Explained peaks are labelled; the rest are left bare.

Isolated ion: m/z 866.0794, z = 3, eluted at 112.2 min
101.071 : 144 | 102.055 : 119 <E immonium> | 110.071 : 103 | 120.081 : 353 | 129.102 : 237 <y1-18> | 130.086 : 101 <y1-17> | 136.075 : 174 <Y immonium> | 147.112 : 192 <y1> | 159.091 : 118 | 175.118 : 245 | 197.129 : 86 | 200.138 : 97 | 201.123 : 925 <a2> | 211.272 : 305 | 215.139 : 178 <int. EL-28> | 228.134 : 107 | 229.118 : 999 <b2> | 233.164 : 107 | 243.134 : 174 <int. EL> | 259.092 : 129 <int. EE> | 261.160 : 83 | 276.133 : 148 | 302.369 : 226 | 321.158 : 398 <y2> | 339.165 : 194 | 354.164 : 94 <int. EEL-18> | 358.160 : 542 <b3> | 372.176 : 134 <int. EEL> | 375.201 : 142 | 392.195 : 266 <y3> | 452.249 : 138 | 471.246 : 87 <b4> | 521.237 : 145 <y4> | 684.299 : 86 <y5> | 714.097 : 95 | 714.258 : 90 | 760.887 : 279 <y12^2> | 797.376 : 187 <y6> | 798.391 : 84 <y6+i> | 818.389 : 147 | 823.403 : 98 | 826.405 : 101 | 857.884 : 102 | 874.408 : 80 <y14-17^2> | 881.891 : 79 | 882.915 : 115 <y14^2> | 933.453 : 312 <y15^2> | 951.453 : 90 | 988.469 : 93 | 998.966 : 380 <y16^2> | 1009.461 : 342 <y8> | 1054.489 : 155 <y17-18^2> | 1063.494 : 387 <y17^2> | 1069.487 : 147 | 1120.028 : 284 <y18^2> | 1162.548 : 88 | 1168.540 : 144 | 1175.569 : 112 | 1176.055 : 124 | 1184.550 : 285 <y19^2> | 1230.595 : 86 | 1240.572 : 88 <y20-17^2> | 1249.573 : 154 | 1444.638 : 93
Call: VEELEMTEDIRLEPDLYEAC(+71.04)K (confidence 0.90)
Modified residues: propionamide on C20
Formula: C111H178N26O41S2
Precursor error: +3.1 ppm
Share of listed intensity explained: 64%
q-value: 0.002
Neutral mass: 2595.216 Da

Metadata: Species listed for the study: Mus musculus and Rattus norvegicus. The sample: material: brain membrane fraction; treatment: none (input membranes); method: Q Exactive HF-X, HCD top25. Digestion protease: trypsin. The peptide ions were fragmented by HCD.